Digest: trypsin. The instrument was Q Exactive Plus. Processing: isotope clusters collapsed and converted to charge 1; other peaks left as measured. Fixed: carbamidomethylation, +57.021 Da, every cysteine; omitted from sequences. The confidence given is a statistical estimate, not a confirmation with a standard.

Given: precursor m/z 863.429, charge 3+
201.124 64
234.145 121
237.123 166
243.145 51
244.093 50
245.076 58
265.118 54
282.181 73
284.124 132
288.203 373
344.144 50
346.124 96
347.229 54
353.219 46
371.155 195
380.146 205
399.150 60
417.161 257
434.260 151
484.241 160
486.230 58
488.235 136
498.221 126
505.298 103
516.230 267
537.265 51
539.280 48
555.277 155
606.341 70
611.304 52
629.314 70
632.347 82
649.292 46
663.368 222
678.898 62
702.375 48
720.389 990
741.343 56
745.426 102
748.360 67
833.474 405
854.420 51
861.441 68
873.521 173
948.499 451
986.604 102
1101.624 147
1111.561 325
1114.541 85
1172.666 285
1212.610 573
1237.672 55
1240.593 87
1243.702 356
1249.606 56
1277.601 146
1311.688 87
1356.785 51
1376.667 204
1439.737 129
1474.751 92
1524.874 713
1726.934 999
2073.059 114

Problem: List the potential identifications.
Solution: ATEDVINENKYVTYDLGGTASLSK
Probability: 0.99

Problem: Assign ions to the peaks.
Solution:
201.124 int VT
234.145 y2
237.123 int TY-28
243.145 int NK
244.093 int NE
245.076 int ED
265.118 int TY
284.124 b3-18
344.144 int EDV
346.124 int TED
347.229 y3
380.146 int TYD
399.150 b4-18
417.161 b4
434.260 y4
486.230 int NENK
488.235 a5
498.221 b5-18
505.298 y5
516.230 b5
606.341 y6
611.304 b6-18
629.314 b6
663.368 y7
702.375 y8-18
720.389 y8
833.474 y9
948.499 y10
1111.561 y11
1114.541 b10
1212.610 y12
1249.606 a11
1277.601 b11
1311.688 y13
1376.667 b12
1474.751 y14
2073.059 y19